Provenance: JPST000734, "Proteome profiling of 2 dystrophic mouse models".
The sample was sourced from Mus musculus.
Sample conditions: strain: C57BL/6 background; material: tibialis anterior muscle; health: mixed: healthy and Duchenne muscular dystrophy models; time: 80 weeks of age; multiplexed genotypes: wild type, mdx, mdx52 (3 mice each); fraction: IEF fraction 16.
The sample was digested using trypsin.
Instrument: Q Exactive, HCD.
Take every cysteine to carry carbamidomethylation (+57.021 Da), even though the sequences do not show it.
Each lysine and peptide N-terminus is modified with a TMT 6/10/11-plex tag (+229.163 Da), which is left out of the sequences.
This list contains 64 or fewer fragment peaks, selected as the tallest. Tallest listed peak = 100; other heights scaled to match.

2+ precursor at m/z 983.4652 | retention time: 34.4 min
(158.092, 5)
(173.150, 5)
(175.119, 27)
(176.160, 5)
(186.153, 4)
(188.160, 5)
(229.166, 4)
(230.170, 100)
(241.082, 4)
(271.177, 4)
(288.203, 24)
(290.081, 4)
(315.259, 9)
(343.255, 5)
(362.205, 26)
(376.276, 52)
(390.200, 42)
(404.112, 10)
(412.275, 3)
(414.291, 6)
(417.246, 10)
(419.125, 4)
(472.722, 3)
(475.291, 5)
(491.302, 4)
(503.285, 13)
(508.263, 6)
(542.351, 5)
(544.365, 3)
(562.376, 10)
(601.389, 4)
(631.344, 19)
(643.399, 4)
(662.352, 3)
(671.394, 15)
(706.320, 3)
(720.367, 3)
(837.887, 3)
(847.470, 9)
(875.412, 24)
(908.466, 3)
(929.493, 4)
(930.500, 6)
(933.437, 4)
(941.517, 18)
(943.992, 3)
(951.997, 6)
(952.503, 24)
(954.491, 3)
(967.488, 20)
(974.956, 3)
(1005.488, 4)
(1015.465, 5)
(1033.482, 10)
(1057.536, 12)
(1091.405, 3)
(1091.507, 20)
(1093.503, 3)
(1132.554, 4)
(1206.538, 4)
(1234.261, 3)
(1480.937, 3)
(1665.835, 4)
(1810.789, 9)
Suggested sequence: CLQEDSAVQCEELR
Reliability: very high, 99%
Modified residues: only the fixed ones; Molecular formula: C76[13C]4H133N22[15N]O30S2; Calculated monoisotopic mass: 1964.9135 Da; Mass error: +1.2 ppm; Bonds covered: 11 of 13; Protein: GRIP and coiled-coil domain-containing protein 2 (Gcc2, Q8CHG3); Location: 808-821; Precursor neutral mass: 1964.916 Da
What each peak is: 175.119 y1; 288.203 y2; 417.246 y3; 706.320 y5; 933.437 y7; 1091.507 y9; 1206.538 y10; 390.200 b1; 503.285 b2; 631.344 b3; 875.412 b5; 1033.482 b7; 1132.554 b8; 158.092 y1-NH3; 271.177 y2-NH3; 1015.465 b7-H2O; 362.205 a1; 475.291 a2; 1005.488 a7; 974.956 precursor-NH3^2+; 419.125 CEE internal; 230.170 intact tag